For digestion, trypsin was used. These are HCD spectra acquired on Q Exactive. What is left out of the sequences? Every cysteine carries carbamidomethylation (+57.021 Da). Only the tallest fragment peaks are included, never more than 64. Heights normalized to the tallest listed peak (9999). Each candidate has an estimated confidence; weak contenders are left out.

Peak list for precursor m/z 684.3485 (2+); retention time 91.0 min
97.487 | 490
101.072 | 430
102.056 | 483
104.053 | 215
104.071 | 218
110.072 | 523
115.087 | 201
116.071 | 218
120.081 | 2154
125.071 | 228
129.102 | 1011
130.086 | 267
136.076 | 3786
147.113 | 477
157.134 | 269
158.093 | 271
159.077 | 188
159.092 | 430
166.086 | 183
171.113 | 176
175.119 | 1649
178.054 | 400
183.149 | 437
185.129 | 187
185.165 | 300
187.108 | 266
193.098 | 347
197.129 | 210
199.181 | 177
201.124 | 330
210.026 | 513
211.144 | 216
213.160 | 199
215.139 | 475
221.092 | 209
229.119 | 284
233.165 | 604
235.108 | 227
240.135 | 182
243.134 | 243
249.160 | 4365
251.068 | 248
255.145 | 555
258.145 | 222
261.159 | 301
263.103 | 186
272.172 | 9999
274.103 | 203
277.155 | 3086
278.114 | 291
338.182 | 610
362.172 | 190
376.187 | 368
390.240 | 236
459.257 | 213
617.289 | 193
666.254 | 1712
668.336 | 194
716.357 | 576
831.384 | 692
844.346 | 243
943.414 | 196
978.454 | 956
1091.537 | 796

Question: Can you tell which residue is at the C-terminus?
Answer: Arginine [R].

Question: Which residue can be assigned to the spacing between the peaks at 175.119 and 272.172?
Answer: Subtraction gives 97.053, which matches the residue mass of proline (P) (97.053).

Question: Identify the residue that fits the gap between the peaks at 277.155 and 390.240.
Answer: Observed difference: 113.085. Matching residue: leucine or isoleucine (L/I). Residue mass: 113.084.

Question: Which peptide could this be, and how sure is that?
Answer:
1. IYIFDVETDPR | 99%

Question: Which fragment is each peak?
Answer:
272.172 y2
249.160 a2
136.076 Y immonium
277.155 b2
120.081 F immonium
175.119 y1
978.454 y8
1091.537 y9
831.384 y7
233.165 internal-IF-CO
716.357 y6
255.145 y2-NH3
102.056 E immonium
376.187 internal-IFD
201.124 internal-VE-CO
261.159 internal-IF
229.119 internal-VE
158.093 y1-NH3
390.240 b3
235.108 internal-FD-CO
617.289 y5
362.172 internal-FDV
263.103 internal-FD

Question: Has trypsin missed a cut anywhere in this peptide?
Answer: No.

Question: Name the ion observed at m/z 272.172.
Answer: At m/z 272.172 the ion is y2, which denotes the last 2 residues (PR), charge 1+.

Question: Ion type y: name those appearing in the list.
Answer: y1, y2, y5, y6, y7, y8 and y9.

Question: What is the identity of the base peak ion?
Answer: The peak at m/z 272.172 is the ion y2, which here means the last 2 residues (PR), charge 1+.